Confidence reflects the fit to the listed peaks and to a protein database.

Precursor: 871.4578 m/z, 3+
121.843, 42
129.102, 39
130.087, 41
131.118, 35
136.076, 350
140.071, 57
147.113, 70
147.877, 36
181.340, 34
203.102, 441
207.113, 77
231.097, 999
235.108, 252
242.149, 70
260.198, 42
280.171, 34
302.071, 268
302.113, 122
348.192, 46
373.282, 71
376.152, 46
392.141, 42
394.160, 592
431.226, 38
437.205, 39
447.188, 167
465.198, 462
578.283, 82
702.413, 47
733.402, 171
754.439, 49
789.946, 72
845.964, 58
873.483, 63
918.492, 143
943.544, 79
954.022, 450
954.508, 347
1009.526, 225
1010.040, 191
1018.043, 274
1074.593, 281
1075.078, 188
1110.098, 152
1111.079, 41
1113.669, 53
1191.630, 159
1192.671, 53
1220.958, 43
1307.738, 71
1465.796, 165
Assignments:
129.102	y1-H2O
130.087	y1-NH3
136.076	Y immonium
147.113	y1
203.102	a2
207.113	internal YA-CO
231.097	b2
235.108	internal YA
242.149	internal LQ
260.198	y2
348.192	internal YAL
373.282	y3
376.152	b3-H2O
394.160	b3
437.205	a4
447.188	b4-H2O
465.198	b4
578.283	b5
702.413	y6
733.402	y14^2
789.946	y15^2
918.492	y17^2
943.544	y8
954.022	y18^2
1009.526	y19-NH3^2
1018.043	y19^2
1074.593	y20^2
1110.098	y21^2
1113.669	y10
1191.630	y22^2
1307.738	y12
1465.796	y14
Peptide candidates:
* TEYALQAEQLGTGHAVLQAEELLK | very high
Modified residues: none
Elemental formula: C115H186N30O39
Calculated monoisotopic mass: 2611.3493 Da
Matched intensity: 78%
Backbone bonds with an ion: 15 of 23
Protein: Bifunctional protein GlmU (glmU, A0A3S6QMT3)
Location: 68-91
Protein's organism: Liquorilactobacillus hordei
Stretches of unproven order: T1-E2, E8-Q9, G11-T12, G13-H14, A15-V16, L17-Q18, A19-E21

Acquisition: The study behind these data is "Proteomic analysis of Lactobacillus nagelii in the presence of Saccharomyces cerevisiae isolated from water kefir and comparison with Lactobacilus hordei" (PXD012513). Sample details: organism: Liquorilactobacillus hordei; strain: TMW 1.1822; material: whole culture cells; treatment: none (single culture); time: 10 hour; medium: water kefir medium. For digestion, trypsin was used. Instrument = Q Exactive HF; fragmentation = HCD.